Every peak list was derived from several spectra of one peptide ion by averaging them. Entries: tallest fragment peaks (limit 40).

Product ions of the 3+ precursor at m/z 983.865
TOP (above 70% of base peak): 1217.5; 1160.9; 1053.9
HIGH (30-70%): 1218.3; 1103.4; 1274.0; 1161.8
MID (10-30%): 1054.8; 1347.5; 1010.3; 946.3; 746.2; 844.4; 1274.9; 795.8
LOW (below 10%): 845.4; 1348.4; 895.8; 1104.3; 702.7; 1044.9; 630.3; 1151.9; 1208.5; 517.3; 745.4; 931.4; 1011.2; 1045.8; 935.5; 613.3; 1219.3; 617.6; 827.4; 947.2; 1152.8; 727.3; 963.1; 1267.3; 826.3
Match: AGQFLLDVSQTTVVSGIRNFLINETAR [99%]
Modifications: none; Chemical formula: C130H213N37O41; Theoretical neutral mass: 2948.5720 Da; Matched intensity: 74%; Bonds covered: 12 of 26; Protein match: Apovitellenin-1 (P02659); Position in protein: 57-83; Order not shown by the fragments: A1-Q3, T12-V13, S15-I17, R18-R27
Peak labels: 517.3 -> b5; 613.3 -> b6-NH3; 617.6 -> y10²⁺; 630.3 -> b6; 702.7 -> y12²⁺ or y19³⁺; 727.3 -> b7-H2O; 745.4 -> b7; 746.2 -> y13²⁺; 795.8 -> y14²⁺; 826.3 -> b8-H2O; 827.4 -> b8-NH3; 844.4 -> b8; 895.8 -> y16²⁺; 931.4 -> b9; 946.3 -> y17²⁺; 1010.3 -> y18²⁺; 1044.9 -> y19-H2O²⁺ or y19-NH3²⁺; 1053.9 -> y19²⁺; 1103.4 -> y20²⁺; 1160.9 -> y21²⁺; 1217.5 -> y22²⁺; 1274.0 -> y23²⁺; 1347.5 -> y24²⁺

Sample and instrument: Taxonomy: Gallus gallus. Fragmentation type: CID. Expect fragment mass errors of up to 0.5 m/z.